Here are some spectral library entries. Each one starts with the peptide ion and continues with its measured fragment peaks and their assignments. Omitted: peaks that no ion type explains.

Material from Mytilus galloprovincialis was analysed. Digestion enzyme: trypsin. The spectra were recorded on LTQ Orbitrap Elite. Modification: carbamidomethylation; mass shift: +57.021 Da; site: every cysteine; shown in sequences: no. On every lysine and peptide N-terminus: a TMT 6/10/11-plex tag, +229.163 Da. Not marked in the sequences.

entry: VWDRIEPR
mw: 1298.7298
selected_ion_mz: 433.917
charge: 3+
peakList:
  112.087: 11  # Imm-R-NH3
  158.093: 9  # y1-NH3
  175.119: 45  # y1
  230.170: 64  # tag ion
  255.145: 26  # y2-NH3
  272.172: 100  # y2
  301.243: 18  # a1
  329.240: 22  # b1
  401.217: 10  # y3
  514.301: 14  # y4
  515.320: 15  # b2
  630.346: 19  # b3
  653.376: 7  # y5-NH3
  768.400: 14  # y6-NH3
  769.421: 18  # b4-NH3
  954.477: 25  # y7-NH3
Assignment confidence: confident, 99%

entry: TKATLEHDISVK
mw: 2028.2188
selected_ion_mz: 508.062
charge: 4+
peakList:
  110.071: 100  # Imm-H
  201.123: 10  # internal IS
  230.170: 29  # tag ion
  253.093: 13  # internal HD
  376.276: 51  # y1
  475.344: 32  # y2
  562.376: 84  # y3
  675.460: 31  # y4
  790.487: 19  # y5
  1102.682: 24  # b6
Assignment confidence: confident, 99%

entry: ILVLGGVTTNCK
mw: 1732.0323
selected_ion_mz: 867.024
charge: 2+
peakList:
  230.171: 100  # tag ion
  315.260: 39  # a1
  327.203: 7  # internal VLGG
  343.254: 63  # b1
  376.276: 13  # y1
  428.345: 7  # a2
  456.338: 41  # b2
  536.307: 15  # y2
  555.407: 28  # b3
  650.349: 19  # y3
  751.398: 28  # y4
  782.534: 17  # b6
  951.513: 23  # y6
  964.632: 5  # b8-H2O
  982.643: 7  # b8
  1083.690: 4  # b9
  1161.611: 4  # y9-NH3
  1178.639: 20  # y9
  1277.709: 18  # y10
  1390.797: 9  # y11
Assignment confidence: confident, 99%

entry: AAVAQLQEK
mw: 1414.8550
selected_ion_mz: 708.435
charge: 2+
peakList:
  230.170: 100  # tag ion
  273.213: 19  # a1
  301.208: 29  # b1
  344.250: 17  # a2
  372.245: 58  # b2
  376.276: 35  # y1
  443.318: 22  # a3
  471.313: 55  # b3
  505.319: 29  # y2
  542.350: 40  # b4
  616.351: 8  # y3-NH3
  633.378: 37  # y3
  642.413: 12  # a5
  670.409: 55  # b5
  746.461: 37  # y4
  783.492: 34  # b6
  874.521: 20  # y5
  911.552: 18  # b7
  945.558: 51  # y6
  1040.585: 13  # b8
  1044.619: 16  # y7
  1115.659: 23  # y8
Assignment confidence: confident, 99%

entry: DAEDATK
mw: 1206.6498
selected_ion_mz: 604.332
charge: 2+
peakList:
  230.170: 100  # tag ion
  345.197: 33  # b1
  376.275: 41  # y1
  388.239: 8  # a2
  416.233: 14  # b2
  477.322: 19  # y2
  517.280: 10  # a3
  545.275: 14  # b3
  548.360: 43  # y3
  660.303: 95  # b4
  663.385: 12  # y4
  731.342: 22  # b5
  792.428: 15  # y5
  832.385: 13  # b6
  863.467: 22  # y6
Assignment confidence: confident, 99%